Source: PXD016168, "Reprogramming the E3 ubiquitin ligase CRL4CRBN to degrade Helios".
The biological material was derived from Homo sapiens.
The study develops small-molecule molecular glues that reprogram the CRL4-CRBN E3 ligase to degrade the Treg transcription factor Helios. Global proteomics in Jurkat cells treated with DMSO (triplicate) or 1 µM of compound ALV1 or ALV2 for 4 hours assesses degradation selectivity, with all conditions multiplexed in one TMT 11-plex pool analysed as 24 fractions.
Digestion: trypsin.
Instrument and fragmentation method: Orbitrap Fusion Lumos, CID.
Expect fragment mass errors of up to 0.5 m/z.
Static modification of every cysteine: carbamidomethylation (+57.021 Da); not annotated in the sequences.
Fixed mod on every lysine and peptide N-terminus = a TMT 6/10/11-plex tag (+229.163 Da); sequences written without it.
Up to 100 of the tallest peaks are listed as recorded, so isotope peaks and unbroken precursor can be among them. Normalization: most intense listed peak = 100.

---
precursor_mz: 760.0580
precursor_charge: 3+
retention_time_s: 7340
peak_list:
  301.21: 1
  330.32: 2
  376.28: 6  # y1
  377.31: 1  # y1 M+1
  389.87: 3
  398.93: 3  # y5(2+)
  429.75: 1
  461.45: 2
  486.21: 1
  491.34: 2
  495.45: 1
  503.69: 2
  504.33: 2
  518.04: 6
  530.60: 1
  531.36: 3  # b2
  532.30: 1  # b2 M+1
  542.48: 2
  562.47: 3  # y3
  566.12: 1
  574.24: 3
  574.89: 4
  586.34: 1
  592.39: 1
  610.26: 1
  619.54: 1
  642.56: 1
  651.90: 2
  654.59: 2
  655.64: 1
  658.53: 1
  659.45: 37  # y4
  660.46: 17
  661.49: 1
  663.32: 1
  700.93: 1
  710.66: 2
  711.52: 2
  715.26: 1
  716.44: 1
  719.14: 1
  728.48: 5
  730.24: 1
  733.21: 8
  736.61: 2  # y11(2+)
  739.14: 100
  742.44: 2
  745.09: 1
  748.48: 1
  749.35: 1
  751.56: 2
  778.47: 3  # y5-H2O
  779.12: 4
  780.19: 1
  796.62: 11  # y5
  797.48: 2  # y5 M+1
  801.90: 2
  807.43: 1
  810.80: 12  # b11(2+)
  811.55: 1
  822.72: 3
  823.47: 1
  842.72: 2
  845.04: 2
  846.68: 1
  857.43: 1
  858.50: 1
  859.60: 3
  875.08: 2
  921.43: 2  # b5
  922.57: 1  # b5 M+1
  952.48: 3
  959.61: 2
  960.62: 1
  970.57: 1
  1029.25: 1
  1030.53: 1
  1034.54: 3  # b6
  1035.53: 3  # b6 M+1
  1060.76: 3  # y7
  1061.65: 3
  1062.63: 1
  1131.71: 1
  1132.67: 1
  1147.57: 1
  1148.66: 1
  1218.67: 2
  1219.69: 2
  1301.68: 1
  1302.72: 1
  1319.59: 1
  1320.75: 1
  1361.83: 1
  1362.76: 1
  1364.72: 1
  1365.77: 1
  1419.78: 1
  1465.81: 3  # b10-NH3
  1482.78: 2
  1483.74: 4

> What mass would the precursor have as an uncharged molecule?
Result 2277.152 Da; calc: (m/z − 1.00728) × 3.

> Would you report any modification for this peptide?
Yes, list oxidation on M4.

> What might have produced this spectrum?
WDEM[+15.9949]NILATYHPADK
Confidence: 0.99
Other contenders: none in contention

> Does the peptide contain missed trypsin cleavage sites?
No, none.

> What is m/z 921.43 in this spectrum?
At m/z 921.43: b5, corresponding to the first 5 residues (WDEMN), charge 1+.

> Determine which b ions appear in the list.
b2, b5, b6 and b11.